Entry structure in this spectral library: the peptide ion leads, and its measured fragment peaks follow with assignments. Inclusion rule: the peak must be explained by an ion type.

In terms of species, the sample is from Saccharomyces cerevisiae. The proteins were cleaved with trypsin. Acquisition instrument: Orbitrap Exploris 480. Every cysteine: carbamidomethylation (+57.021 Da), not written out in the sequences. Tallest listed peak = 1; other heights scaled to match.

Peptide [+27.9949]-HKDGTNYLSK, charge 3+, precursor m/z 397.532
> 110.07;0.636 immonium H
> 129.10;1.000 y1-H2O
> 130.09;0.429 y1-NH3
> 136.08;0.943 immonium Y
> 147.11;0.519 y1
> 166.06;0.139 b1
> 216.13;0.143 y2-H2O
> 234.15;0.772 y2
> 275.12;0.141 b5-H2O++
> 347.23;0.349 y3
> 510.29;0.343 y4
> 567.26;0.123 b5
> 607.31;0.117 y5-NH3
> 663.28;0.138 b6-H2O
> 681.29;0.125 b6
Posterior probability: 0.90